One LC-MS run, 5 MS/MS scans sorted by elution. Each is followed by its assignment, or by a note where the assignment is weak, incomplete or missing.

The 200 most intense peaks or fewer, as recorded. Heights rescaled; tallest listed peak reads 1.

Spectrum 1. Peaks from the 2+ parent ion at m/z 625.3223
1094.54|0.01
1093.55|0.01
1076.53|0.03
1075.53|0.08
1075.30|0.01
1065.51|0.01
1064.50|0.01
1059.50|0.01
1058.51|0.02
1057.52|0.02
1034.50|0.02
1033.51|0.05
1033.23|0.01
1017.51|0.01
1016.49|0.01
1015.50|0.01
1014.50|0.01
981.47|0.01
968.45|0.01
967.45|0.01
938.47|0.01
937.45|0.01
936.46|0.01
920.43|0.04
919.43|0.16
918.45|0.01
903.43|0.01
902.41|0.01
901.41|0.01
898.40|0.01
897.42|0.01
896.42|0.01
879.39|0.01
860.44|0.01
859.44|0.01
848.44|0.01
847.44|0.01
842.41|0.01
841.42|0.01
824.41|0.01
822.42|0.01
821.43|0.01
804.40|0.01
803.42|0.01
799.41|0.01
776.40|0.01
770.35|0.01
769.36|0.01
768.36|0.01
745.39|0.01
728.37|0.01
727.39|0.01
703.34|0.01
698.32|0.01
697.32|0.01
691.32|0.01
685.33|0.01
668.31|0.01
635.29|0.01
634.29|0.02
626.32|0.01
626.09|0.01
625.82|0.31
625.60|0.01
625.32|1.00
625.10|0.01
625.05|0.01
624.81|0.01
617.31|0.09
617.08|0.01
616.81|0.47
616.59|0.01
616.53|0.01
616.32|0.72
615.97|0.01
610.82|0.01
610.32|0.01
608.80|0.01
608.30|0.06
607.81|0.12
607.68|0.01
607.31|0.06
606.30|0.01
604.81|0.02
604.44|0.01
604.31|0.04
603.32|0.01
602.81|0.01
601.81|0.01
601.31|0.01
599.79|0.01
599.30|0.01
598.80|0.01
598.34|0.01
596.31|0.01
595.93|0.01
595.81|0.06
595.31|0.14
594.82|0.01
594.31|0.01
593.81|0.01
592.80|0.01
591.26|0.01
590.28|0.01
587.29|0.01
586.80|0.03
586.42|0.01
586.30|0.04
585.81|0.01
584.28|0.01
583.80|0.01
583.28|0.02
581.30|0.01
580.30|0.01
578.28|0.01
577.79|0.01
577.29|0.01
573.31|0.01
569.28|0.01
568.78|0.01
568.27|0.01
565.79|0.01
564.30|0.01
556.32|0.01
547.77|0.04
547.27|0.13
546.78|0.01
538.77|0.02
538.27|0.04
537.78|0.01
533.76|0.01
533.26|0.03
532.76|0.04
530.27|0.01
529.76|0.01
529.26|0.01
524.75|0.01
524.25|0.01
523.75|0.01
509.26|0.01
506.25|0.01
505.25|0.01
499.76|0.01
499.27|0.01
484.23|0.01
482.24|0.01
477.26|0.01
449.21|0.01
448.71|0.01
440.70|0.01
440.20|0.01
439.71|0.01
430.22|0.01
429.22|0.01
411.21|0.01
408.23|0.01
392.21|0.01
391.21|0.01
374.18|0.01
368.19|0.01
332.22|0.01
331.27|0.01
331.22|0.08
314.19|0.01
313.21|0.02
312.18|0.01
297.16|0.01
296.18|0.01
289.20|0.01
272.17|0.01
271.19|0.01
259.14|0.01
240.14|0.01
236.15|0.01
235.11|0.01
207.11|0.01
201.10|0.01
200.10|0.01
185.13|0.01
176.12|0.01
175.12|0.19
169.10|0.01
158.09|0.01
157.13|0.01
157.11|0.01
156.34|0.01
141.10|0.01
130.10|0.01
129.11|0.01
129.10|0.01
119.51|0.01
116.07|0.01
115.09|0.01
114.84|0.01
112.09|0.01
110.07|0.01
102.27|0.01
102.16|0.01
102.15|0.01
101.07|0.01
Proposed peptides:
* SFRNEGIDRR (confidence 90%)
Matched intensity: 72%; From protein: Lysine--tRNA ligase (lysS, B2UQ97); Order taken from the database: S1-F2
Peak assignments:
y1: 175.12
y2: 331.22
y6: 745.39
y7: 859.44
b2: 235.11
b3: 391.21
b4: 505.25
b5: 634.29
b6: 691.32
b7: 804.40
b8: 919.43
b9: 1075.53
b9(2+): 538.27
y1-H2O: 157.11
y1-NH3: 158.09
y2-H2O: 313.21
y2-NH3: 314.19
y3-NH3: 429.22
y5-H2O: 598.34
y6-H2O: 727.39
y6-NH3: 728.37
y7-H2O: 841.42
y7-NH3: 842.41
y8-H2O(2+): 499.27
y8-NH3(2+): 499.76
b3-NH3: 374.18
b8-H2O: 901.41
b9-H2O: 1057.52
b9-NH3: 1058.51
b9-H2O(2+): 529.26
b9-NH3(2+): 529.76
a2: 207.11
a4: 477.26
a5: 606.30
a7: 776.40
parent-H2O(2+): 616.32
parent(2+): 625.32
R-NH3 immonium: 112.09
R immonium: 129.11
y1 isotope: 176.12
y2 isotope: 332.22
b3 isotope: 392.21
b4 isotope: 506.25
b9(2+) isotope: 538.77
parent-H2O(2+) isotope: 616.81
parent-H2O(2+) 2nd isotope: 617.31
parent(2+) isotope: 625.82
parent(2+) 2nd isotope: 626.32
b5 isotope: 635.29
y7 isotope: 860.44
b8 isotope: 920.43
b9 isotope: 1076.53

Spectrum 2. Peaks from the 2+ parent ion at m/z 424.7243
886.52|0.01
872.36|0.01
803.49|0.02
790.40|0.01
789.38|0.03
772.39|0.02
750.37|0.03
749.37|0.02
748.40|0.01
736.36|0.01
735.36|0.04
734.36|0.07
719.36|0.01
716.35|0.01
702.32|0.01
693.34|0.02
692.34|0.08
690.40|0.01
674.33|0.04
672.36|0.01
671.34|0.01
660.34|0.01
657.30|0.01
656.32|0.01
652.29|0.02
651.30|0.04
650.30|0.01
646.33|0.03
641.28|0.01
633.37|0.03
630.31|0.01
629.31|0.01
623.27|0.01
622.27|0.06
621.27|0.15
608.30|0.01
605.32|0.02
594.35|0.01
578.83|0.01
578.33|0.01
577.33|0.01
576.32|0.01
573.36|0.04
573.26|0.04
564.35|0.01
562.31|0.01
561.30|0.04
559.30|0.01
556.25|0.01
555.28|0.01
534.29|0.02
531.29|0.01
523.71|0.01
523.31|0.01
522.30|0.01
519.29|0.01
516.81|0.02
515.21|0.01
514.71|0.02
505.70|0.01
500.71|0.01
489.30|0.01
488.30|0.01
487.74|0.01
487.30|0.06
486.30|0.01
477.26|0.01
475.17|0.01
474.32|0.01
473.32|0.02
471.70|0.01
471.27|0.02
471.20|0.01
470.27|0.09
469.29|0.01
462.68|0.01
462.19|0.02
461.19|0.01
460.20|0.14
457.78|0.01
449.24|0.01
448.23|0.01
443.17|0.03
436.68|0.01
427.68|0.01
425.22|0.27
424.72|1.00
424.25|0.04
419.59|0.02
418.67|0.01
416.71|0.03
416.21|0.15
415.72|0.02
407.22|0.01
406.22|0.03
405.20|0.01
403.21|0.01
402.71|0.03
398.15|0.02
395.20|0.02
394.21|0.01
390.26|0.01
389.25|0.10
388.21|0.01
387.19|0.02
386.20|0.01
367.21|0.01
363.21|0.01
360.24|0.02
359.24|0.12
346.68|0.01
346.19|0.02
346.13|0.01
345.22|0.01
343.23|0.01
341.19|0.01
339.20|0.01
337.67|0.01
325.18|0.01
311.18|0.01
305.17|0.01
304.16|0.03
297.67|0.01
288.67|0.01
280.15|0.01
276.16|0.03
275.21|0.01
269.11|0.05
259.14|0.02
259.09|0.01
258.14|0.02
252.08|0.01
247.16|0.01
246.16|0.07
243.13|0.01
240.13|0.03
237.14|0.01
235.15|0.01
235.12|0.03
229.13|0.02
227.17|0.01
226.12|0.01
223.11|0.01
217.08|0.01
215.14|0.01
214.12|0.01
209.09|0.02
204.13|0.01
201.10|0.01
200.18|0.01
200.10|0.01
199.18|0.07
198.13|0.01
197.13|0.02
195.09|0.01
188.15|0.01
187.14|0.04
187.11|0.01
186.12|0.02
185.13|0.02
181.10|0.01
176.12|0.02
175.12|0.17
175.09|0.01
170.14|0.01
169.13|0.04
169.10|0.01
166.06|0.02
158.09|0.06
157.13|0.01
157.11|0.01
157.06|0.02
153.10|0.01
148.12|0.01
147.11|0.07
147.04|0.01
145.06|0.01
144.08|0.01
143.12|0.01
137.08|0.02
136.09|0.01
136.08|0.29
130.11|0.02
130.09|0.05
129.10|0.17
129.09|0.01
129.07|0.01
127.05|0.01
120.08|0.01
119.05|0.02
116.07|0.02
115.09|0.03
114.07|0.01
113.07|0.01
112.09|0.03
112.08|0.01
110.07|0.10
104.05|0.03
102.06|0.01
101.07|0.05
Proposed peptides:
* RMGDLTR (confidence 80%)
Peak assignments:
y1: 175.12
y3: 389.25
y5: 561.30
y6: 692.34
b4: 460.20
b6: 674.33
b6(2+): 337.67
y1-H2O: 157.11
y1-NH3: 158.09
y2-NH3: 259.14
b4-NH3: 443.17
b5-NH3: 556.25
b6-H2O: 656.32
b6-NH3: 657.30
a6: 646.33
parent-H2O(2+): 415.72
parent-NH3(2+): 416.21
parent(2+): 424.72
GDLT internal: 387.19
M immonium: 104.05
R-NH3 immonium: 112.09
y1 isotope: 176.12
y3 isotope: 390.26
parent-NH3(2+) isotope: 416.71
y5 isotope: 562.31
y6 isotope: 693.34

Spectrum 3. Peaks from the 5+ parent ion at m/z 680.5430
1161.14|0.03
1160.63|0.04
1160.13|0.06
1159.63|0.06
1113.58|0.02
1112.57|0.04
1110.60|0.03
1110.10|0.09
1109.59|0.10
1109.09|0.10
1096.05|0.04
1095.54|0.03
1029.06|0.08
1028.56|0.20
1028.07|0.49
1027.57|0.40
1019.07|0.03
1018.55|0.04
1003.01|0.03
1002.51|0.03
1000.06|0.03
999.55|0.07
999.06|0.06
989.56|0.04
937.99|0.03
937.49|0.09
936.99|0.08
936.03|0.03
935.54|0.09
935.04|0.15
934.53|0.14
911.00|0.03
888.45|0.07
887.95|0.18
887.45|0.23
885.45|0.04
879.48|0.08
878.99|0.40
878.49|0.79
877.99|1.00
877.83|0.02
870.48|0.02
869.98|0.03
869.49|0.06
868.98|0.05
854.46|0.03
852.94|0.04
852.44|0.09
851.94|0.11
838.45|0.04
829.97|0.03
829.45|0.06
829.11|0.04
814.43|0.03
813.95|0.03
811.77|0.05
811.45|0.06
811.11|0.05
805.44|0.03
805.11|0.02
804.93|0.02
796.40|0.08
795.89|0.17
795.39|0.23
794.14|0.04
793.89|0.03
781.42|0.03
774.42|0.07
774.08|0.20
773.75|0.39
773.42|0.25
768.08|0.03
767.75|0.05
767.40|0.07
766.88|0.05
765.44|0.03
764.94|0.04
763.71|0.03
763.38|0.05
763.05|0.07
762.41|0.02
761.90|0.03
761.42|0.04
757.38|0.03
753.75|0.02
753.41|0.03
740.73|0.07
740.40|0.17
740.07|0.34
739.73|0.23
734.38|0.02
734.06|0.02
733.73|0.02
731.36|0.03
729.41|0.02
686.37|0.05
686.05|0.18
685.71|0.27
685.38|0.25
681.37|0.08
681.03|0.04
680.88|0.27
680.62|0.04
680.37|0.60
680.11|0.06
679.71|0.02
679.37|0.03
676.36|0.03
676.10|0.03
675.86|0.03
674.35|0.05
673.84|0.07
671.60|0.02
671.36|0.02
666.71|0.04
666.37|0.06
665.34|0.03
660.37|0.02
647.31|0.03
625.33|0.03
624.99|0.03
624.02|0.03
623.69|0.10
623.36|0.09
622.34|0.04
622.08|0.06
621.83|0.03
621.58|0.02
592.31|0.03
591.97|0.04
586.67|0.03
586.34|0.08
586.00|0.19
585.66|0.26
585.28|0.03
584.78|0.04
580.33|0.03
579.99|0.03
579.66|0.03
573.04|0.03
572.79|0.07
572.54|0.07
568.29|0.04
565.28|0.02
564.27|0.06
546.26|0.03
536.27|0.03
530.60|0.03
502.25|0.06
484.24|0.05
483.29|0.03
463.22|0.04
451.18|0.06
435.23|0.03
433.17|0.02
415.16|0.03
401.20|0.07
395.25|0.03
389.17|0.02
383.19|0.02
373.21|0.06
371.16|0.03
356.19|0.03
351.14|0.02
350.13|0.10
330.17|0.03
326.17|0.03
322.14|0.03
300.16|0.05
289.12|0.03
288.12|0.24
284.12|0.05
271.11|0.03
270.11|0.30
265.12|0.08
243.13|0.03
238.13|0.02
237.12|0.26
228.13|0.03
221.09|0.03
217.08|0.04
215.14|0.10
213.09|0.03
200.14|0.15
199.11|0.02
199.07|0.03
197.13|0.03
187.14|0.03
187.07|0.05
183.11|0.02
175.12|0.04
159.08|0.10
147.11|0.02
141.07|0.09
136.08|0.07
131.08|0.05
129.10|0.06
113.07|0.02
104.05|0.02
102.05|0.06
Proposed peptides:
* NLQGIRNMGGAPDAMVAIGADHEDIAIREAHR (confidence 90%)
Matched intensity: 15%; From protein: Small ribosomal subunit protein uS2 (rpsB, B2UPX6); Order taken from the database: N1-L2, G4-A11, P12-A14, E23-D24, I25-H31
Peak assignments:
y1: 175.12
y8(2+): 483.29
y11(2+): 673.84
y12(2+): 731.36
y13(2+): 766.88
y14(2+): 795.39
y14(3+): 530.60
y15(2+): 851.94
y15(3+): 568.29
y16(2+): 887.45
y16(3+): 591.97
y17(2+): 936.99
y17(3+): 624.99
y18(2+): 1002.51
y21(3+): 763.05
b2: 228.13
b3: 356.19
b11: 1112.57
b22(2+): 1095.54
y5-NH3(2+): 326.17
y11-NH3(2+): 665.34
b9-NH3(2+): 484.24
a2: 200.14
E immonium: 102.05
M immonium: 104.05
y16(3+) isotope: 592.31
y17(3+) isotope: 625.33
y21(3+) isotope: 763.38
y21(3+) 2nd isotope: 763.71
y14(2+) isotope: 795.89
y14(2+) 2nd isotope: 796.40
y15(2+) isotope: 852.44
y15(2+) 2nd isotope: 852.94
y16(2+) isotope: 887.95
y17(2+) isotope: 937.49
y17(2+) 2nd isotope: 937.99
y18(2+) isotope: 1003.01
b22(2+) isotope: 1096.05
Likely co-fragmented peptide: ASEITYGELPEAQRALAEGKEKLSK (4+, m/z 680.36): y1 147.11, b2 159.08, b3 288.12, b4 401.20, b5 502.25, y9 989.56

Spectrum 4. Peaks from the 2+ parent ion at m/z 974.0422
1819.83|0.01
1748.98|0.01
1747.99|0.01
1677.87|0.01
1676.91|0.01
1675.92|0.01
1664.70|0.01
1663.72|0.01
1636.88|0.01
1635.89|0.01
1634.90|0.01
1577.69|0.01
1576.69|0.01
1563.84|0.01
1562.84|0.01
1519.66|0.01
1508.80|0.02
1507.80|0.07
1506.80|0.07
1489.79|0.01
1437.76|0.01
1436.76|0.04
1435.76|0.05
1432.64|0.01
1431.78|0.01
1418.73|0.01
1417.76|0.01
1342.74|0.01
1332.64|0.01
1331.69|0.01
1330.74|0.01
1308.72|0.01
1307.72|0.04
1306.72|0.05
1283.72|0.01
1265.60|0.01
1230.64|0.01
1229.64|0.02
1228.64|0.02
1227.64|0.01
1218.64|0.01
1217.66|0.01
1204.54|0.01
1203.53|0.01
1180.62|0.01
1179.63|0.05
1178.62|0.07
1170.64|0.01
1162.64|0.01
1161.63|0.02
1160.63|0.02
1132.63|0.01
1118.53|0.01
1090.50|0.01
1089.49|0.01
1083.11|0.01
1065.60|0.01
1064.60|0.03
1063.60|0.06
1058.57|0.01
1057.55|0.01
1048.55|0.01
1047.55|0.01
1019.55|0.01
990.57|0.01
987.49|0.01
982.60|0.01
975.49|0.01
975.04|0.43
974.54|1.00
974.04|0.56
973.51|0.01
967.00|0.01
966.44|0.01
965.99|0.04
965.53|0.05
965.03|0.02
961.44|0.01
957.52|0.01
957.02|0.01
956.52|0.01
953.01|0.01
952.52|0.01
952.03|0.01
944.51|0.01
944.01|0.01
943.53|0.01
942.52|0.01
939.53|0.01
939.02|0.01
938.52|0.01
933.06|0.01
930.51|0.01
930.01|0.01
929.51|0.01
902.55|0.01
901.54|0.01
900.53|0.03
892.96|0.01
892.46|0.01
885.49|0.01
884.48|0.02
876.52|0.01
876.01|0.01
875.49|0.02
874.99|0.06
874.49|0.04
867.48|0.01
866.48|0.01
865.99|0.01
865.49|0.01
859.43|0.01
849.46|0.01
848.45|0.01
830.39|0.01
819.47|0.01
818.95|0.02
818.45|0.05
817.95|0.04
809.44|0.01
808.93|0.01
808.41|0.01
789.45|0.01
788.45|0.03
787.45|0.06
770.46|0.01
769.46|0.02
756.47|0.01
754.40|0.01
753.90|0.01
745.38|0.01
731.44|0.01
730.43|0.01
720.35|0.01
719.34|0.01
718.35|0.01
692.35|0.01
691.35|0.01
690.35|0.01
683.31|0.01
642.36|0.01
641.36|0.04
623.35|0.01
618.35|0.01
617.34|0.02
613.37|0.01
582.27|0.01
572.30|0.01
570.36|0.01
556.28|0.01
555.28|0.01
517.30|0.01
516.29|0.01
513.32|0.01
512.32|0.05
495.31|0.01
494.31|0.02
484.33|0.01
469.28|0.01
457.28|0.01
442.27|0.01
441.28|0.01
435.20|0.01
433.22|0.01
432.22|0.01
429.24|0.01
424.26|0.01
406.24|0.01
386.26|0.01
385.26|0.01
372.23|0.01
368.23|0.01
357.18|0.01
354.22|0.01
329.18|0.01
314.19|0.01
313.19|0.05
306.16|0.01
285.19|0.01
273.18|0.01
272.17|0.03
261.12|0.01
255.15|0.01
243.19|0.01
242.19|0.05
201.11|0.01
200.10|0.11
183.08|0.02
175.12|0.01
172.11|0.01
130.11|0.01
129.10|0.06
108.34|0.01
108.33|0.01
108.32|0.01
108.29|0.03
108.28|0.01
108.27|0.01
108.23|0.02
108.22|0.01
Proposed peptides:
* AQLKAEKDYIGLTMLPR (confidence 99%)
Matched intensity: 86%; From protein: Small ribosomal subunit protein uS14 (rpsN, B2UP25); Order taken from the database: none
Peak assignments:
y1: 175.12
y2: 272.17
y3: 385.26
y4: 516.29
y5: 617.34
y6: 730.43
y7: 787.45
y8: 900.53
y9: 1063.60
y10: 1178.62
y11: 1306.72
y12: 1435.76
y13: 1506.80
y13(2+): 753.90
y14: 1634.90
y14(2+): 817.95
y15(2+): 874.49
y16(2+): 938.52
b2: 200.10
b3: 313.19
b4: 441.28
b5: 512.32
b6: 641.36
b7: 769.46
b8: 884.48
b9: 1047.55
b10: 1160.63
b11: 1217.66
b12: 1330.74
b13: 1431.78
b14: 1562.84
b15: 1675.92
y2-NH3: 255.15
y3-NH3: 368.23
y12-NH3: 1418.73
y13-NH3(2+): 745.38
y14-NH3(2+): 809.44
y15-H2O(2+): 865.49
y16-H2O(2+): 929.51
y16-NH3(2+): 930.01
b2-NH3: 183.08
b4-NH3: 424.26
b5-H2O: 494.31
b6-H2O: 623.35
b8-H2O: 866.48
b10-NH3(2+): 572.30
a2: 172.11
a3: 285.19
a5: 484.33
a6: 613.37
a9: 1019.55
a10: 1132.63
parent-H2O(2+): 965.03
parent-NH3(2+): 965.53
parent(2+): 974.04
LK internal: 242.19
KAE internal: 329.18
KAEK internal: 457.28
b2 isotope: 201.11
LK internal isotope: 243.19
y2 isotope: 273.18
b3 isotope: 314.19
y3 isotope: 386.26
b5 isotope: 513.32
y4 isotope: 517.30
y5 isotope: 618.35
b6 isotope: 642.36
y13(2+) isotope: 754.40
b7 isotope: 770.46
y7 isotope: 788.45
y7 2nd isotope: 789.45
y14(2+) isotope: 818.45
y14(2+) 2nd isotope: 818.95
y15-H2O(2+) isotope: 865.99
b8-H2O isotope: 867.48
y15(2+) isotope: 874.99
y15(2+) 2nd isotope: 875.49
b8 isotope: 885.49
y8 isotope: 901.54
y8 2nd isotope: 902.55
y16-NH3(2+) isotope: 930.51
y16(2+) isotope: 939.02
y16(2+) 2nd isotope: 939.53
parent(2+) isotope: 974.54
parent(2+) 2nd isotope: 975.04
b9 isotope: 1048.55
y9 isotope: 1064.60
y9 2nd isotope: 1065.60
b10 isotope: 1161.63
y10 isotope: 1179.63
y10 2nd isotope: 1180.62
y11 isotope: 1307.72
y11 2nd isotope: 1308.72
y12 isotope: 1436.76
y12 2nd isotope: 1437.76
y13 isotope: 1507.80
y13 2nd isotope: 1508.80
b14 isotope: 1563.84
y14 isotope: 1635.89
y14 2nd isotope: 1636.88
Likely co-fragmented peptide: KGVSGSTQNQMFTFEMR (2+, m/z 974.46): y2 306.16, b4 372.23, b5 429.24, y3 435.20, y4 582.27, y5 683.31, y6 830.39, b10 987.49, y8 1089.49, y9 1203.53, y11 1432.64, y12 1519.66, y13 1576.69, y14 1663.72

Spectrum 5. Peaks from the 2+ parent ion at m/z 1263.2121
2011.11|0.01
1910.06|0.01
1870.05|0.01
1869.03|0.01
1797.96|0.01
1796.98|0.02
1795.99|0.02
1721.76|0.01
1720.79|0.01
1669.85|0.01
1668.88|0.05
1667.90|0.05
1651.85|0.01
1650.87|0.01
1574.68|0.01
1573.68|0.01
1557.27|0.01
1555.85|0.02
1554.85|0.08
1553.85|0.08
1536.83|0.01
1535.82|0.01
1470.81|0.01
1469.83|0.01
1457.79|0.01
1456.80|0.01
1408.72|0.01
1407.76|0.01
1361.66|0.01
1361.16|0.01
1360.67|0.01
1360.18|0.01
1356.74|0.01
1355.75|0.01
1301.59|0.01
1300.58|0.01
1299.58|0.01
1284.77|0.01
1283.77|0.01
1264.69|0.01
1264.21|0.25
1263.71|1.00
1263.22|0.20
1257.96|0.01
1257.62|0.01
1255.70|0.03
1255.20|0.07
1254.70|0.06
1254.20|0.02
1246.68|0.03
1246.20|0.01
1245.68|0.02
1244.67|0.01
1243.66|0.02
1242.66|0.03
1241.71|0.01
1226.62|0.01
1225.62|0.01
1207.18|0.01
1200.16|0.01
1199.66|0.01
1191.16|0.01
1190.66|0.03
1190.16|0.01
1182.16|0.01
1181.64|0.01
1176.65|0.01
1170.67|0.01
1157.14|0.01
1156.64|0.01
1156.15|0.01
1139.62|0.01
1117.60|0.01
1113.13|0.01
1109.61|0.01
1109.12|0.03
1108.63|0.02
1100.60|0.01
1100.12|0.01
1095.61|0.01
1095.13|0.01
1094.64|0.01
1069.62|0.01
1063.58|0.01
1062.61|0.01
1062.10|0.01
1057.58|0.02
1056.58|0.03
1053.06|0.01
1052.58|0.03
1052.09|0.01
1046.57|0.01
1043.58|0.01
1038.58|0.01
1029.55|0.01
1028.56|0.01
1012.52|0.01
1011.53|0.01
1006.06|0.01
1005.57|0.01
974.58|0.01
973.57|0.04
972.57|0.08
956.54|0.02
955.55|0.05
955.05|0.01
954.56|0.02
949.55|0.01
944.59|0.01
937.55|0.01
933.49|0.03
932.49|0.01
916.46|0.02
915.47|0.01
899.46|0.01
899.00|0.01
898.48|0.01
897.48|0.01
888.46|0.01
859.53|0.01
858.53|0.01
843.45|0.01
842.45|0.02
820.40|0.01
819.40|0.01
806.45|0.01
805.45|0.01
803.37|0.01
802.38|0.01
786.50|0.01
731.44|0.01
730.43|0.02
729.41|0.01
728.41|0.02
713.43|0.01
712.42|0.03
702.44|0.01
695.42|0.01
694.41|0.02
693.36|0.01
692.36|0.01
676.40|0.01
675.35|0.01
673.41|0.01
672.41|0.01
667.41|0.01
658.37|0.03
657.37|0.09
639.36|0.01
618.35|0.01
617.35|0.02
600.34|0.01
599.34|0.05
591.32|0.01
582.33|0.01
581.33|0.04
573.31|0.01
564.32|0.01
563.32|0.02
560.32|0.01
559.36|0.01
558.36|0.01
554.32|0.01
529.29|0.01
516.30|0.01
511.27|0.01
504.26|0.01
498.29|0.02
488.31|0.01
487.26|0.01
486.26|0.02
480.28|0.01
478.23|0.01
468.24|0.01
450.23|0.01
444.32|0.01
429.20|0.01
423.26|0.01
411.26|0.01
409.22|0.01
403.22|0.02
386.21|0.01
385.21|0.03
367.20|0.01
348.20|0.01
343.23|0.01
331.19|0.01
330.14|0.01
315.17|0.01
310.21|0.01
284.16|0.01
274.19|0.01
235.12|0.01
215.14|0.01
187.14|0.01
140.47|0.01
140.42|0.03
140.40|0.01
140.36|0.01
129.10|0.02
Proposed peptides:
* ITSTLTLKNPTLWTLNAPHLYK (confidence 99%)
Matched intensity: 43%; From protein: Glycoside hydrolase family 2 sugar binding (Amuc_0290, B2UMS6); Order taken from the database: I1-T2, S3-T4
Peak assignments:
y3: 423.26
y4: 560.32
y5: 657.37
y6: 728.41
y7: 842.45
y8: 955.55
y9: 1056.58
y10: 1242.66
y11: 1355.75
y12: 1456.80
y13: 1553.85
y14: 1667.90
y15: 1795.99
y16(2+): 955.05
y17(2+): 1005.57
y18(2+): 1062.10
y20(2+): 1156.15
b2: 215.14
b4: 403.22
b5: 516.30
b6: 617.35
b7: 730.43
b8: 858.53
b9: 972.57
b10: 1069.62
b11: 1170.67
b12: 1283.77
b13: 1469.83
b17: 1869.03
b19(2+): 1052.09
b20(2+): 1108.63
b21(2+): 1190.16
y1-H2O: 129.10
y9-H2O: 1038.58
y13-H2O: 1535.82
y13-NH3: 1536.83
y14-NH3: 1650.87
b3-H2O: 284.16
b4-H2O: 385.21
b5-H2O: 498.29
b6-H2O: 599.34
b7-H2O: 712.42
b9-H2O: 954.56
b19-NH3(2+): 1043.58
b20-NH3(2+): 1100.12
b21-NH3(2+): 1181.64
a2: 187.14
a5: 488.31
a7: 702.44
parent-H2O(2+): 1254.20
parent-NH3(2+): 1254.70
parent(2+): 1263.22
PH internal: 235.12
TLK internal: 343.23
PHL internal: 348.20
PHLY internal: 511.27
b4-H2O isotope: 386.21
b6-H2O isotope: 600.34
b6 isotope: 618.35
y5 isotope: 658.37
b7-H2O isotope: 713.43
y6 isotope: 729.41
b7 isotope: 731.44
y7 isotope: 843.45
y8 isotope: 956.54
b9 isotope: 973.57
b9 2nd isotope: 974.58
y17(2+) isotope: 1006.06
b19(2+) isotope: 1052.58
y9 isotope: 1057.58
y18(2+) isotope: 1062.61
b21(2+) isotope: 1190.66
b21(2+) 2nd isotope: 1191.16
y10 isotope: 1243.66
y10 2nd isotope: 1244.67
parent-NH3(2+) isotope: 1255.20
parent-NH3(2+) 2nd isotope: 1255.70
b12 isotope: 1284.77
y13 isotope: 1554.85
y13 2nd isotope: 1555.85
y15 isotope: 1796.98
b17 isotope: 1870.05
Likely co-fragmented peptide: ITADKYLFGSEPGSLEYEDSFR (2+, m/z 1262.60): y3 409.22, b6 692.36, b11 1225.62, y11 1299.58

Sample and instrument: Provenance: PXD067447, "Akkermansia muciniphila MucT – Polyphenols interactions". Sample organism: Akkermansia muciniphila ATCC BAA-835. Experimental condition: strain: MucT (ATCC BAA-835); material: cells; medium: basal medium; treatment: vehicle control; time: 21 h. Digest: trypsin. MS2 spectra: HCD, acquired on Orbitrap Exploris 480.